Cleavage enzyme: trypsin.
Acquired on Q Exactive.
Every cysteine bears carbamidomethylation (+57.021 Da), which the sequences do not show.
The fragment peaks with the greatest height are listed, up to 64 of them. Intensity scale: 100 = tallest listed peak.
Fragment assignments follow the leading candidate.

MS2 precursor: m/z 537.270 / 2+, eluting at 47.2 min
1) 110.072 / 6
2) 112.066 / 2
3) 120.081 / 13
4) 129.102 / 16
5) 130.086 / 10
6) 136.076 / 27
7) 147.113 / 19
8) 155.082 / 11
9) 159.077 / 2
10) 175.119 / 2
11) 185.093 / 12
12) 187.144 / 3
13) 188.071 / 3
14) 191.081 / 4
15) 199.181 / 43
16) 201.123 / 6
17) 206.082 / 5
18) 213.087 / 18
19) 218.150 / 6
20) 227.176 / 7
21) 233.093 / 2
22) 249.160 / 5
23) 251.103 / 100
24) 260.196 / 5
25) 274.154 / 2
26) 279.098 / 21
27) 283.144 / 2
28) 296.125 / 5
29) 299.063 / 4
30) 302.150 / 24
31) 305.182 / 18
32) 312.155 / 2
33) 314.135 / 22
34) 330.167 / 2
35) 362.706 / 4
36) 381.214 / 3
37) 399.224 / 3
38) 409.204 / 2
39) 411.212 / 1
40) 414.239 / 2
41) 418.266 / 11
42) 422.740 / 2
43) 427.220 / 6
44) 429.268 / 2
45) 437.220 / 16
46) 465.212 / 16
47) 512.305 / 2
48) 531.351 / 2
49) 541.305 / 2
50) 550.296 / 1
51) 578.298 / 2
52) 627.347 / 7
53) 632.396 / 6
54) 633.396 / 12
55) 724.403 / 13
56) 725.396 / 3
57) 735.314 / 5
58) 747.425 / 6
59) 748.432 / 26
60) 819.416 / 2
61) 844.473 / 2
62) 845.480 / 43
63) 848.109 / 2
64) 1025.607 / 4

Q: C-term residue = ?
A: Residue: lysine (K).

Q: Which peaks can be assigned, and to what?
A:
147.113 → y1 +K
260.196 → y2 +I
627.347 → y5 +GFY
724.403 → y6 +P
362.706 → y6^2+
279.098 → b2 +DY
129.102 → y1-H2O
130.086 → y1-NH3
251.103 → a2
302.150 → int PGF
465.212 → int PGFY
578.298 → int PGFYI
120.081 → immonium F
136.076 → immonium Y

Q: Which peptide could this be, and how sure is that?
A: DYAPGFYIK (confidence 0.98)

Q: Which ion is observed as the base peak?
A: The peak at m/z 251.103 is a2: the first 2 residues (DY), charge 1+, minus CO.

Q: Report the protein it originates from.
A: 3-hydroxyacid dehydrogenase (TPE_2051, S5ZW25, Treponema pedis), residues 231 to 239.

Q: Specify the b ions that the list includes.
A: b2.